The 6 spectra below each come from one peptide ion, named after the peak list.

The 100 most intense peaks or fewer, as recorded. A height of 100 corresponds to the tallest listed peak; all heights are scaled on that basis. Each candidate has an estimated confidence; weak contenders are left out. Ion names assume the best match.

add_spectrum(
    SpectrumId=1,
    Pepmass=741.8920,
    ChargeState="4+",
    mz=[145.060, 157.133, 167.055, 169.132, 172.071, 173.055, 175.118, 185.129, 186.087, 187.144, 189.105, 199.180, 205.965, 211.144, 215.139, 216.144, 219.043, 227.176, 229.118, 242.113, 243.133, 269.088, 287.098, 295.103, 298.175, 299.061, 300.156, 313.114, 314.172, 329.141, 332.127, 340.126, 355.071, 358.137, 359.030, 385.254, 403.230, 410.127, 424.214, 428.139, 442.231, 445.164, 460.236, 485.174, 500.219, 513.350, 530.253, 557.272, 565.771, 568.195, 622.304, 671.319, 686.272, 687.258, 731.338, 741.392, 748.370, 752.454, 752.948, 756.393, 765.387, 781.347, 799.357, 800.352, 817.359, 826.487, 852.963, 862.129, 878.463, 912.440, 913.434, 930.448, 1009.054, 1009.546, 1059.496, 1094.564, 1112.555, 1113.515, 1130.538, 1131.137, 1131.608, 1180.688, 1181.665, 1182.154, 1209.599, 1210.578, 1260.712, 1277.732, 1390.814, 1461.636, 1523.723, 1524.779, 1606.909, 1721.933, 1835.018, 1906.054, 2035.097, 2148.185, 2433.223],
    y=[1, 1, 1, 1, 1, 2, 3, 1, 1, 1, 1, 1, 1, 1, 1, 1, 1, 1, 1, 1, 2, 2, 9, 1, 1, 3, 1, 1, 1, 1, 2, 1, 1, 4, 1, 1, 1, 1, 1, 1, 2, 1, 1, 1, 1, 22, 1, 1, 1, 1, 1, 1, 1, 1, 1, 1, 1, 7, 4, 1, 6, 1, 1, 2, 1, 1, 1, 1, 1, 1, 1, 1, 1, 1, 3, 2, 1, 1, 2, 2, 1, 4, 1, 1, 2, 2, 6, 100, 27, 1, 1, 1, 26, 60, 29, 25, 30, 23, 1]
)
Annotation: 145.060 (a2) | 157.133 (internal-AL-CO) | 172.071 (internal-GN) | 173.055 (b2) | 175.118 (y1) | 185.129 (internal-AL) | 186.087 (internal-NA) | 187.144 (internal-TL-CO) | 199.180 (internal-LL-CO) | 211.144 (internal-LP) | 215.139 (internal-TL) | 216.144 (internal-TL M+1) | 219.043 (internal-DC) | 227.176 (internal-LL) | 229.118 (internal-LD) | 243.133 (internal-LE) | 269.088 (b3-H2O) | 287.098 (b3) | 300.156 (internal-ALD) | 314.172 (internal-LEA) | 332.127 (internal-LDC) | 340.126 (b4-H2O) | 358.137 (b4) | 385.254 (y3) | 428.139 (b5-NH3) | 442.231 (internal-PTDK) | 445.164 (b5) | 513.350 (y4) | 686.272 (b8-H2O) | 687.258 (b8-NH3) | 752.454 (y13²⁺) | 799.357 (b9-H2O) | 852.963 (y15-NH3²⁺) | 912.440 (b10-H2O) | 913.434 (b10-NH3) | 930.448 (b10) | 1009.054 (y18-H2O²⁺) | 1009.546 (y18-H2O²⁺ M+1) | 1059.496 (b11) | 1113.515 (b12-NH3) | 1130.538 (b12) | 1131.137 (y20²⁺) | 1180.688 (y10) | 1181.665 (y21²⁺) | 1277.732 (y11) | 1390.814 (y12) | 1606.909 (y14) | 1721.933 (y15) | 1835.018 (y16) | 1906.054 (y17) | 2035.097 (y18) | 2148.185 (y19)
Interpretation: DGNASGTTLLEALDCILPPTRPTDKPLR (99%)
Molecular formula: C127H214N36O43S
Theoretical neutral mass: 2963.5386 Da
Precursor error: +0.1 ppm
Observed mass: 2963.539 Da

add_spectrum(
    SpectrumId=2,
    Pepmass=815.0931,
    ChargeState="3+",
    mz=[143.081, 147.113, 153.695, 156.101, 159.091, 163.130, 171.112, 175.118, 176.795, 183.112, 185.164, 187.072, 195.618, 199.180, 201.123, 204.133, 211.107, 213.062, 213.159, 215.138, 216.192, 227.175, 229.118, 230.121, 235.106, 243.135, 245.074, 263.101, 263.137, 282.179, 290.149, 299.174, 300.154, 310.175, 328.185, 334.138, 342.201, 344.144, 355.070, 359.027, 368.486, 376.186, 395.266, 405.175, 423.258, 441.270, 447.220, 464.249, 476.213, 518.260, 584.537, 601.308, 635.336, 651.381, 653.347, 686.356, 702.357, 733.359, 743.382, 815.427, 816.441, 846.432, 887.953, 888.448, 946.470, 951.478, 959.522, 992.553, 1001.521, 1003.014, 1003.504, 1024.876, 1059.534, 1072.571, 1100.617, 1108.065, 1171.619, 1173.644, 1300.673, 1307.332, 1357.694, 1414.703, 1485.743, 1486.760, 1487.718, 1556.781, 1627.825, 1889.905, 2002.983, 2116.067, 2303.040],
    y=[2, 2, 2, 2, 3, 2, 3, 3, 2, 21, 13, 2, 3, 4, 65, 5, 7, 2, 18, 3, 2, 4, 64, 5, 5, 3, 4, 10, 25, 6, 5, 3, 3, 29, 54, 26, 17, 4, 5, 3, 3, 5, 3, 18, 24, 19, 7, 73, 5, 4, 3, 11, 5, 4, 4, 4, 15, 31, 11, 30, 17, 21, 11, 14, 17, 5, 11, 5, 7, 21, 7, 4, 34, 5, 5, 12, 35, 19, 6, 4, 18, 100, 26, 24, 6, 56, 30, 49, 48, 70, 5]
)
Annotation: 143.081 (internal-AA) | 147.113 (y1) | 159.091 (immonium W) | 171.112 (internal-LG) | 185.164 (internal-VL-CO) | 187.072 (internal-GE) | 199.180 (internal-LL-CO) | 201.123 (a2) | 204.133 (y2) | 211.107 (b2-H2O) | 213.159 (internal-VL) | 215.138 (internal-LT) | 227.175 (internal-LL) | 229.118 (b2) | 230.121 (b2 M+1) | 235.106 (internal-DF-CO) | 243.135 (internal-EL) | 263.101 (internal-DF) | 290.149 (internal-FAA) | 300.154 (internal-GEL) | 310.175 (b3-H2O) | 328.185 (b3) | 334.138 (internal-DFA) | 342.201 (internal-LLD) | 376.186 (internal-LDF) | 405.175 (internal-DFAA) | 423.258 (b4-H2O) | 441.270 (b4) | 447.220 (y4-NH3) | 464.249 (y4) | 601.308 (y5) | 651.381 (b6-H2O) | 702.357 (y6) | 743.382 (y14²⁺) | 887.953 (y17²⁺) | 888.448 (y17²⁺ M+1) | 1001.521 (y8) | 1108.065 (y21²⁺) | 1171.619 (y10) | 1300.673 (y11) | 1357.694 (y12) | 1414.703 (y13) | 1485.743 (y14) | 1556.781 (y15) | 1627.825 (y16) | 1889.905 (y18) | 2002.983 (y19) | 2116.067 (y20)
Interpretation: EVVLLDFAAAGGELGWLTHPYGK (99%)
Molecular formula: C115H171N27O32
Theoretical neutral mass: 2442.2583 Da
Precursor error: -0.4 ppm
Observed mass: 2442.257 Da

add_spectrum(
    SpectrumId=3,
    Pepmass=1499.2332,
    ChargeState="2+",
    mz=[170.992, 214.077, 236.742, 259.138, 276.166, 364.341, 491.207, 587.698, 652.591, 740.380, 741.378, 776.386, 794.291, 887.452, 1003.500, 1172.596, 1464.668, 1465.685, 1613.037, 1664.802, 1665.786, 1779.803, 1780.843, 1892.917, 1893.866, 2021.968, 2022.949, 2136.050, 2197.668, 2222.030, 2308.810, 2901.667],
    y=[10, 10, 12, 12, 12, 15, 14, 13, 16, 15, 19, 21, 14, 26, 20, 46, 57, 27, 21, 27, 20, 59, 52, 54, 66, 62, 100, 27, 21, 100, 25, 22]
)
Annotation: 259.138 (y2-NH3) | 276.166 (y2) | 740.380 (y6) | 776.386 (b8) | 887.452 (y7) | 1172.596 (y10) | 1464.668 (y12) | 1664.802 (y14) | 1779.803 (y15) | 1892.917 (y16) | 2021.968 (y17)
Interpretation: TLSSSTQASIEIDSLYEGIDFYTSITR (90%)
Molecular formula: C131H205N31O49
Theoretical neutral mass: 2996.4502 Da
Precursor error: +0.5 ppm
Observed mass: 2996.452 Da

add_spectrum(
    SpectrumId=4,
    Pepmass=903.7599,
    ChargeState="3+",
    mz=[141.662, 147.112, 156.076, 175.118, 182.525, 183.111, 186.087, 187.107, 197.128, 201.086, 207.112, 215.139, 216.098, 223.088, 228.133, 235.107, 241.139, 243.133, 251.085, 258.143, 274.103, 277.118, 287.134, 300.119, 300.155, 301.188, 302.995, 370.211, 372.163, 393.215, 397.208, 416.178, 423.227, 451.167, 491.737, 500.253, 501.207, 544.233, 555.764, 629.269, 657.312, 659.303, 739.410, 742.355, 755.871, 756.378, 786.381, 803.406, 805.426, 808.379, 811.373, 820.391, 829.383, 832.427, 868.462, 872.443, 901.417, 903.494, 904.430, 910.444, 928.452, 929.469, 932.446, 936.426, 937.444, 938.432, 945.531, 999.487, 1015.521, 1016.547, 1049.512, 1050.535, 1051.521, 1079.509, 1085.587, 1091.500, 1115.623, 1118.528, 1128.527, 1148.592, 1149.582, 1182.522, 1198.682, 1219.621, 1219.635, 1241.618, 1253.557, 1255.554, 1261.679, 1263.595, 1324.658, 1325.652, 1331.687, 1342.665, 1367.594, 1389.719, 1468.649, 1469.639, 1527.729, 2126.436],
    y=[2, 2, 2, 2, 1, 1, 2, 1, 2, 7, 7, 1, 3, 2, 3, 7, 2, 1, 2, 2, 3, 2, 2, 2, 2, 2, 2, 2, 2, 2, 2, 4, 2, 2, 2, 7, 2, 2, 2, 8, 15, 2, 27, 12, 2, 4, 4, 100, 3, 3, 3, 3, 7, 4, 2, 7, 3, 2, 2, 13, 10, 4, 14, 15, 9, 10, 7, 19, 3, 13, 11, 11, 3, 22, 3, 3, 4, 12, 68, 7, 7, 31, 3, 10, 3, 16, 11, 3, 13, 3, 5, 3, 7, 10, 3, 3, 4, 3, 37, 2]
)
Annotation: 147.112 (y1) | 186.087 (internal-NA) | 187.107 (internal-SV) | 197.128 (internal-IT-H2O) | 201.086 (internal-AE) | 207.112 (a2) | 215.139 (internal-IT) | 216.098 (internal-TN) | 223.088 (internal-CF-CO) | 235.107 (b2) | 243.133 (internal-EI) | 251.085 (internal-CF) | 258.143 (internal-SVA) | 277.118 (internal-FE) | 287.134 (internal-TNA) | 300.155 (internal-VAE) | 372.163 (b3) | 393.215 (y3) | 491.737 (b9-NH3²⁺) | 500.253 (b9²⁺) | 501.207 (b4) | 555.764 (b10-H2O²⁺) | 629.269 (b5) | 739.410 (y7-CH4SO) | 742.355 (b6) | 755.871 (b14-NH3²⁺) | 786.381 (y7-NH3) | 803.406 (y7) | 811.373 (b7-H2O) | 829.383 (b7) | 910.444 (b8-H2O) | 928.452 (b8) | 932.446 (y8) | 999.487 (b9) | 1015.521 (y9-CH4SO) | 1079.509 (y9) | 1118.528 (y10-CH4SO) | 1128.527 (b10) | 1182.522 (y10) | 1241.618 (b11) | 1253.557 (y11) | 1324.658 (b12-H2O) | 1325.652 (b12-H2O M+1) | 1342.665 (b12) | 1367.594 (y12) | 1468.649 (y13) | 1527.729 (b14)
Interpretation: AYHEQLSVAEITNACFEPANQM[Oxidation]VK (99%)
Molecular formula: C117H181N31O39S2
Theoretical neutral mass: 2708.2574 Da
Precursor error: +0.2 ppm
Observed mass: 2708.258 Da

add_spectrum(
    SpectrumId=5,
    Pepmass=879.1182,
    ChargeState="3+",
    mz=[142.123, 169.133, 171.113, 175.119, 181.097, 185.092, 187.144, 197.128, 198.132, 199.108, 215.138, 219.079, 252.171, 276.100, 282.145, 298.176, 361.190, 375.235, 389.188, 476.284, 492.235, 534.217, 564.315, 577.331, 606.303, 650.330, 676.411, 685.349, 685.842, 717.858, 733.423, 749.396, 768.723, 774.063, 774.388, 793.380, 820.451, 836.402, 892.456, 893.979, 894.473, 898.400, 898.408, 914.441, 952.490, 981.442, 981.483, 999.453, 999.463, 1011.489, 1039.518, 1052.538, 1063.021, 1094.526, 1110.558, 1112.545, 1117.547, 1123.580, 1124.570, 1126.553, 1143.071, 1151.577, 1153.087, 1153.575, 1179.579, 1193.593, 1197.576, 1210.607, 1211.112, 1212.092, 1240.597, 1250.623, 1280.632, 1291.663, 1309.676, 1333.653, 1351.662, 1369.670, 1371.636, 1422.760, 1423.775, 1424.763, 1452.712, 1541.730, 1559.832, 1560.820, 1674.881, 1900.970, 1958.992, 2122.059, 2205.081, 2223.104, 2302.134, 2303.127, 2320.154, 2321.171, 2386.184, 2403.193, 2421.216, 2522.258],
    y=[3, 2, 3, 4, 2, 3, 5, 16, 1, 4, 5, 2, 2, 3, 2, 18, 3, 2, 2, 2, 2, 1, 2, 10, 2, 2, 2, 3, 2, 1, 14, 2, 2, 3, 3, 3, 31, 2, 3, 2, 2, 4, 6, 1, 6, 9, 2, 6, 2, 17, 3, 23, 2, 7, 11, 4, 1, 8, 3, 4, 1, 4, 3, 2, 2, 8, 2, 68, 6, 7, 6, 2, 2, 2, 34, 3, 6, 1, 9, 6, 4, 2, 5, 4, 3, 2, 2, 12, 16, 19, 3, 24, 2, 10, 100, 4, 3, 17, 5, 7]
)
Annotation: 171.113 (internal-TP-CO) | 175.119 (y1) | 181.097 (internal-TP-H2O) | 187.144 (a2) | 197.128 (b2-H2O) | 198.132 (b2-H2O M+1) | 199.108 (internal-TP) | 215.138 (b2) | 219.079 (internal-MS) | 276.100 (internal-MSG) | 298.176 (b3-H2O) | 375.235 (y3) | 476.284 (y4) | 534.217 (internal-PTYGD) | 577.331 (y5) | 733.423 (y7) | 774.063 (y22³⁺) | 820.451 (y8) | 893.979 (y17²⁺) | 894.473 (y17²⁺ M+1) | 1052.538 (y10) | 1123.580 (y11) | 1151.577 (y22-H2O²⁺) | 1193.593 (y12-NH3) | 1210.607 (y12) | 1291.663 (y13-H2O) | 1309.676 (y13) | 1422.760 (y14) | 1423.775 (y14 M+1) | 1559.832 (y15) | 1958.992 (y19) | 2122.059 (y20) | 2205.081 (y21-H2O) | 2223.104 (y21) | 2302.134 (y22-H2O) | 2303.127 (y22-NH3) | 2320.154 (y22) | 2321.171 (y22 M+1) | 2403.193 (y23-H2O) | 2421.216 (y23) | 2522.258 (y24)
Interpretation: LTTPTYGDLNHLVSATMSGVTTSLR (99%)
Molecular formula: C113H187N31O39S
Theoretical neutral mass: 2634.3323 Da
Precursor error: +0.2 ppm
Observed mass: 2634.333 Da

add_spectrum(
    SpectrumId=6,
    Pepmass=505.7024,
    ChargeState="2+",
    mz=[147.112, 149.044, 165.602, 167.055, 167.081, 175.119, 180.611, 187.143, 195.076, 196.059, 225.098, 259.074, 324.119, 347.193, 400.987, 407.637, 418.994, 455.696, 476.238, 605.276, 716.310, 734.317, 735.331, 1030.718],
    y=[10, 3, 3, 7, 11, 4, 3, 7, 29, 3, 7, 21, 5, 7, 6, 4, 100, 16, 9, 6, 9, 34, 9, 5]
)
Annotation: 147.112 (y1) | 259.074 (b2-H2O) | 347.193 (y3) | 476.238 (y4) | 605.276 (y5) | 716.310 (y6-H2O) | 734.317 (y6)
Interpretation: EM[Oxidation]EEEAEK (99%)
Molecular formula: C39H63N9O20S
Theoretical neutral mass: 1009.3910 Da
Precursor error: -0.8 ppm
Observed mass: 1009.390 Da

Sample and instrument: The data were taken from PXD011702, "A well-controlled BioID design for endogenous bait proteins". Organism: Homo sapiens. The study develops a BioID proximity-labelling design for endogenous p53 in which a T2A-BirA* module is knocked into the TP53 locus and a base editor converts T2A cleavage into a p53-BirA* fusion, giving isogenic control and bait populations. Endogenous-design samples are compared with forced overexpression of p53-BirA* and parental controls by label-free quantification after doxorubicin treatment, in biological triplicate. HCT116 cells, doxorubicin 1 µM and biotin 50 µM for 24 h, RIPA lysis, streptavidin bead enrichment of biotinylated proteins, on-bead trypsin digestion, label-free LC-MS/MS on Q Exactive (HCD). Enzyme: trypsin. Acquisition instrument: Q Exactive. The software merged each recognised isotope cluster into one peak at charge 1.